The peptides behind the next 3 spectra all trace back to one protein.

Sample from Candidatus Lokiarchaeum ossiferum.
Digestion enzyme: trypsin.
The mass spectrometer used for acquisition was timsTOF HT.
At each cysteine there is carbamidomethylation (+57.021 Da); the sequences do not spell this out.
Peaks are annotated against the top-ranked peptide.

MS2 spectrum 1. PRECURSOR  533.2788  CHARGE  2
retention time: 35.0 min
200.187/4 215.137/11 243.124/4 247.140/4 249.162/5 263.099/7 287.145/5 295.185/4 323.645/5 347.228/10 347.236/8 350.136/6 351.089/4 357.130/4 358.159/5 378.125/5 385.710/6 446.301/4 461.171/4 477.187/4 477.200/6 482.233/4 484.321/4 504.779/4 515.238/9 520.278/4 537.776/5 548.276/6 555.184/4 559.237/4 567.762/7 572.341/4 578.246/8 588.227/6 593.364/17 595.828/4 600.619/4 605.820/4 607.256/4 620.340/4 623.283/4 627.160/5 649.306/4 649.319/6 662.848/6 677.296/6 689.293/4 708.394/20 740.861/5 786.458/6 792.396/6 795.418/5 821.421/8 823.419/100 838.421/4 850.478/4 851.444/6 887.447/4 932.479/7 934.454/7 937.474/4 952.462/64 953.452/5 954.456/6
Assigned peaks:
347.228 y3+ +VTK
446.301 y4+ +V
593.364 y5+ +F
708.394 y6+ +D
823.419 y7+ +D
952.462 y8+ +E
358.159 b3+ +LED
934.454 y8-H2O+
215.137 a2+
477.200 int(DDFV)
Ranking:
1) LEDDFVVTK 99%

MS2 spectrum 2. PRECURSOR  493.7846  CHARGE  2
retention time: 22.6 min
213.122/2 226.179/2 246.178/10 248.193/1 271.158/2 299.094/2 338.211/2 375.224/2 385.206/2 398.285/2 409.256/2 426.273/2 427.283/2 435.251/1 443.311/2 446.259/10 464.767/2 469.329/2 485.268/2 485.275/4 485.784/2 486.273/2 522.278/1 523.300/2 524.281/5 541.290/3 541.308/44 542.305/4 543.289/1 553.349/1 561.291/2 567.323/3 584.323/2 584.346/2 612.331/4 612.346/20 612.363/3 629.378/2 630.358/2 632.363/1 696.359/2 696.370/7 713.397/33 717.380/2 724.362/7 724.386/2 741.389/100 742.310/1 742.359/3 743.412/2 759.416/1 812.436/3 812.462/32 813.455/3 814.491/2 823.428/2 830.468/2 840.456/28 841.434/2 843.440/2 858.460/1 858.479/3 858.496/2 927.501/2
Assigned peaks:
246.178 y2+ +VK
375.224 y3+ +E
446.259 y4+ +A
561.291 y5+ +D
717.380 y7+ +GV
830.468 y8+ +L
541.308 b5+
271.158 b5++
612.346 b6+ +A
741.389 b7+ +E
840.456 b8+ +V
409.256 b4-NH3+
523.300 b5-H2O+
524.281 b5-NH3+
724.362 b7-NH3+
823.428 b8-NH3+
713.397 a7+
812.462 a8+
485.275 precursor-NH3++
385.206 int(LGVD)
Ranking:
1) RLGVDAEVK 99%

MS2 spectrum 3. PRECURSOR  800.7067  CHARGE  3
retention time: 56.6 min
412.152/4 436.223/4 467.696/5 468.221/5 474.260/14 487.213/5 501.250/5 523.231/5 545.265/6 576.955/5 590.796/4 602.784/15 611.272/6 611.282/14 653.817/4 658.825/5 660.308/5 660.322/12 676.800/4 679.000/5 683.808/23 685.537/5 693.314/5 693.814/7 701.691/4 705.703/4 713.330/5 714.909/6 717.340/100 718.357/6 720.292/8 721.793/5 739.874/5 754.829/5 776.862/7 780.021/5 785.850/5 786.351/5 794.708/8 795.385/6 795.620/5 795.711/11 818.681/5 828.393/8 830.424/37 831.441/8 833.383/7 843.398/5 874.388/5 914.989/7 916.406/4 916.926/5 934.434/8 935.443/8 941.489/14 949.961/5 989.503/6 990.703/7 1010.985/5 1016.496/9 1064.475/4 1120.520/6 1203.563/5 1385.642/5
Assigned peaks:
474.260 y4+
660.322 y6+ +GE
717.340 y7+ +G
830.424 y8+ +I
1016.496 y9+ +W
720.292 b6+
833.383 b7+ +I
934.434 b8+ +T
1120.520 b9+ +W
611.282 b10++ +T
785.850 b12++ +YW
916.406 b8-H2O+
1203.563 b10-H2O+
683.808 b11-H2O++
776.862 b12-H2O++
794.708 precursor-H2O+++
786.351 b12++ 13C
935.443 b8+ 13C
Ranking:
1) DRMTTDITWTYWIGGEPTEK 99%

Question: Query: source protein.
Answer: Xaa-Pro dipeptidase (NEF87_002979, A0ABY6HW64).

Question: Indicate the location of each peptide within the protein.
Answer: RLGVDAEVK (71-79), DRMTTDITWTYWIGGEPTEK (238-257), LEDDFVVTK (355-363).

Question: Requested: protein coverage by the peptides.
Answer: The peptides include 38 of the 379 residues of the protein (10%).